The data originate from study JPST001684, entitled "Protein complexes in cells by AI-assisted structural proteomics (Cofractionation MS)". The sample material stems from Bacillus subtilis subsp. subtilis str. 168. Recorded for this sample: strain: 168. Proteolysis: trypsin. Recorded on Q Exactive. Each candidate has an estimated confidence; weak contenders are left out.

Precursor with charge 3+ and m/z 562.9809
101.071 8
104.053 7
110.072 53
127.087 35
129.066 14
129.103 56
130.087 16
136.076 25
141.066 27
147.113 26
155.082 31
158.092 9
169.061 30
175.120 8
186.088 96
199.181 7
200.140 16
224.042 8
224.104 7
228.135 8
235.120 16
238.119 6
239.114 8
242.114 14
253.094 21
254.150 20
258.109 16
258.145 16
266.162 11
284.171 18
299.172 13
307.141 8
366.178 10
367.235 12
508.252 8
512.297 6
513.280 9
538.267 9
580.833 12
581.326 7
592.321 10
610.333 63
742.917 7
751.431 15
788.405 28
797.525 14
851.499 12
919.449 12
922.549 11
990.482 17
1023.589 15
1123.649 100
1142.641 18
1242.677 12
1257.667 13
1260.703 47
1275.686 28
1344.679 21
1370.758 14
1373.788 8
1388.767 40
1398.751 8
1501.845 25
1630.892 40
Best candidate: ANIIDHTALKPHTQK, probability 0.99
Modified residues: none | Molecular formula: C74H123N23O22 | Intensity explained: 53% | Cleavages seen: 9 of 14 | Organism: Bacillus subtilis | Neutral mass: 1685.921 Da | Termini: one end was not made by the enzyme
Fragment assignments: y1 (147.113) | y4 (513.280) | y5 (610.333) | y8 (922.549) | y9 (1023.589) | y9²⁺ (512.297) | y10²⁺ (580.833) | y11 (1275.686) | y12 (1388.767) | y13 (1501.845) | y13²⁺ (751.431) | b2 (186.088) | b3 (299.172) | y1-H2O (129.103) | y1-NH3 (130.087) | y2-NH3 (258.145) | y5-H2O (592.321) | y10-H2O (1142.641) | y11-H2O (1257.667) | y12-H2O (1370.758) | y13-NH3²⁺ (742.917) | b2-NH3 (169.061) | a2 (158.092) | NI-CO internal (200.140) | NI internal (228.135) | PH internal (235.120) | HT internal (239.114) | DH internal (253.094) | IDH internal (366.178) | imm(Q) (101.071) | imm(H) (110.072)